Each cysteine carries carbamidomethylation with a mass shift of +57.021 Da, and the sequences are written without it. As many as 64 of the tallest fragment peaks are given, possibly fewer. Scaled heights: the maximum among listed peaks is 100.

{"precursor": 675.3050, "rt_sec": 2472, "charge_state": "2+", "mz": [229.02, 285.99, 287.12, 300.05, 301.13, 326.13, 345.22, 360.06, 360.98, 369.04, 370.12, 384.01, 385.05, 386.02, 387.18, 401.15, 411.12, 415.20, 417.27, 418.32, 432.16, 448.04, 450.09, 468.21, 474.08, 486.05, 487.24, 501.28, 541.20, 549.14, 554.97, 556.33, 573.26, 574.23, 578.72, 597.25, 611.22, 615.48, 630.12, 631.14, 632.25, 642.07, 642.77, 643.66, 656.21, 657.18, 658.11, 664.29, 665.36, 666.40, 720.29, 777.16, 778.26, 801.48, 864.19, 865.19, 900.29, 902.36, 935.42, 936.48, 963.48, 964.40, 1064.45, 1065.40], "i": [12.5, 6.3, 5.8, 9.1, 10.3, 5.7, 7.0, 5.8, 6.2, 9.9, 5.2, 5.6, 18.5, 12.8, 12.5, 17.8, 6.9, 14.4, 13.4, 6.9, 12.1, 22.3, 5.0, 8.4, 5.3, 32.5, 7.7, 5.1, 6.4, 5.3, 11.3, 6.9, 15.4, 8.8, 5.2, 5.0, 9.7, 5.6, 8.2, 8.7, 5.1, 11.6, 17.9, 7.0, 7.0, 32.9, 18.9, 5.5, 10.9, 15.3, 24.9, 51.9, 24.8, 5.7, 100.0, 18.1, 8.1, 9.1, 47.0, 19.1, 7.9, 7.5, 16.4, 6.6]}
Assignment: ADVEASGGNTFN(-17.03)GK
Posterior probability: 0.70
Fragment matches:
301.13,y3+ +N(-17.03)GK
448.04,y4+ +F
549.14,y5+ +T
720.29,y7+ +GN
777.16,y8+ +G
864.19,y9+ +S
935.42,y10+ +A
1064.45,y11+ +E
285.99,b3+ +ADV
415.20,b4+ +E
486.05,b5+ +A
573.26,b6+ +S
630.12,b7+ +G
801.48,b9+ +GN
902.36,b10+ +T
468.21,b5-H2O+ or y10++
666.40,parent-H2O++
487.24,b5+ M+1
778.26,y8+ M+1
865.19,y9+ M+1
936.48,y10+ M+1
1065.40,y11+ M+1

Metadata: In terms of species, the sample is from Escherichia coli. The study compares the proteome of Escherichia coli in exponential growth in LB with cells that were suddenly shifted to carbon-free M9 salts for 4 hours. Each condition has two biological replicates, analysed label-free. The sample: material: cells. Cleavage enzyme: trypsin. Acquisition details: instrument LTQ Orbitrap Elite, fragmentation CID. Expect fragment mass errors of up to 0.5 m/z.